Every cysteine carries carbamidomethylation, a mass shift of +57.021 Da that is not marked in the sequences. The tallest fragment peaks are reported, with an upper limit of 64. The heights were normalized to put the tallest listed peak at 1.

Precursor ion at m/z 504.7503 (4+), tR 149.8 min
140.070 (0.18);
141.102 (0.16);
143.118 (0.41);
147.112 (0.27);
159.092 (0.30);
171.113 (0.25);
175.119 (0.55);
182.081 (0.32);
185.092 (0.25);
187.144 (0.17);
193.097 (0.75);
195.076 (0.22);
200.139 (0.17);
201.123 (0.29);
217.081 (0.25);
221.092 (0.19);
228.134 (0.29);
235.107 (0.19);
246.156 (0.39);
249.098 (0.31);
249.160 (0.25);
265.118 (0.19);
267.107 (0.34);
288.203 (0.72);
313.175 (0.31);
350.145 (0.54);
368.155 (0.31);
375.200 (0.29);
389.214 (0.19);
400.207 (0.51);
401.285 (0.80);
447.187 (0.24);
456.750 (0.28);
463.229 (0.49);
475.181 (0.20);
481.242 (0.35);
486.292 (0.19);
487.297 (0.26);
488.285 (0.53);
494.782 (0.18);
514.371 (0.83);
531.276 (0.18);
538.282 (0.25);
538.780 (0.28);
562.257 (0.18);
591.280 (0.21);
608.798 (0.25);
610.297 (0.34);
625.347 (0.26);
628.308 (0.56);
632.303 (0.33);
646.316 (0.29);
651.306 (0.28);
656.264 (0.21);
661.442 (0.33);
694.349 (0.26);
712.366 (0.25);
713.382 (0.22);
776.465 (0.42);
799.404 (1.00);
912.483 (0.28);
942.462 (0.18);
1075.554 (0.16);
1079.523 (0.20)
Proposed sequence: EHTIFPSEYLSSHLEAR
Confidence: 99%
Modified residues: none
Elemental formula: C90H134N24O29
Calculated monoisotopic mass: 2014.9749 Da
Precursor error: -1.4 ppm
Explained intensity: 46%
From protein: Nck-associated protein 1-like (NCKAP1L, P55160)
Organism: Homo sapiens
Neutral mass: 2014.972 Da
Ions assigned:
799.404,y7
628.308,b5
175.119,y1
350.145,b3-H2O
488.285,y4
400.207,y7^2
463.229,b4-H2O
246.156,y2
481.242,b4
267.107,b2
610.297,b5-H2O
368.155,b3
249.098,b2-H2O
313.175,y5^2
201.123,int(LS)
646.316,y11^2
375.200,y3
912.483,y8
538.780,y9^2 M+1
456.750,y8^2
625.347,y5
185.092,int(PS)
538.282,y9^2
712.366,y6
217.081,int(SE)
1075.554,y9

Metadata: The biological source of the sample is Homo sapiens. Fragmented using HCD.